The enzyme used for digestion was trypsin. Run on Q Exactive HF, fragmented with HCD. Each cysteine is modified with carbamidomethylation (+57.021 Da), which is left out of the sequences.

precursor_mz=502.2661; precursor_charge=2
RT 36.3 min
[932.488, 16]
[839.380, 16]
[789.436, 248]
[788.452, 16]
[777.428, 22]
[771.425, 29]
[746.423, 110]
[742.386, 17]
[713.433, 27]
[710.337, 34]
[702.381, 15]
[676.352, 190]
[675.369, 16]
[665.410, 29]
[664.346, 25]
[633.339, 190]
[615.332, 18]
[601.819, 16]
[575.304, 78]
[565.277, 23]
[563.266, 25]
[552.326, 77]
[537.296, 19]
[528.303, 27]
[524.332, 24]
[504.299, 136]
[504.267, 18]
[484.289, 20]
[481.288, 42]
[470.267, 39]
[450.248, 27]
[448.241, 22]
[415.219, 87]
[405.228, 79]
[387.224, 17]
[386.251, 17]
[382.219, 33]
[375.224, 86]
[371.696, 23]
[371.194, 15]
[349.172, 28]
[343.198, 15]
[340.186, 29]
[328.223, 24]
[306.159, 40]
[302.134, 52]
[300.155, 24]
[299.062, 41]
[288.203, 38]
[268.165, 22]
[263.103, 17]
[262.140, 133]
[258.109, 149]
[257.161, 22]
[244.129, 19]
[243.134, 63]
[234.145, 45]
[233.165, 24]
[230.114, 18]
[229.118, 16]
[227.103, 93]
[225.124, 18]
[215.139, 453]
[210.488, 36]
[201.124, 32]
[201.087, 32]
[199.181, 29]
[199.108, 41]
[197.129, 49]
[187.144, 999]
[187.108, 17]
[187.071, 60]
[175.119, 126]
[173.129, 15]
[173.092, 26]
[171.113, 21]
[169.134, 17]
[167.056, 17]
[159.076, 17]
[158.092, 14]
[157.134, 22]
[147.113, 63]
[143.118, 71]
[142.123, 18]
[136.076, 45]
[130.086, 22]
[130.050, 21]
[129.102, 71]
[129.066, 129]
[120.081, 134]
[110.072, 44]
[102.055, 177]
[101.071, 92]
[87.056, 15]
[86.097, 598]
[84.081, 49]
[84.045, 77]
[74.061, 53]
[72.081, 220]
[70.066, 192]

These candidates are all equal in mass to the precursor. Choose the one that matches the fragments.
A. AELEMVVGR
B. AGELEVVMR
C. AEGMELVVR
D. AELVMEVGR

B
Matched b and y ions: 3 for A, 10 for B, 5 for C and 3 for D.

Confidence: very high
Peaks accounted for: 72.081 is imm V, 84.045 is imm E-18, 86.097 is imm L/I, 101.071 is a2, 102.055 is imm E, 129.066 is b2, 158.092 is y1-17, 175.119 is y1, 230.114 is a3, 258.109 is b3, 300.155 is internal GEL, 306.159 is y2, 343.198 is a4, 371.194 is b4, 405.228 is y3, 504.299 is y4, 615.332 is y5-18, 633.339 is y5, 746.423 is y6, 932.488 is y8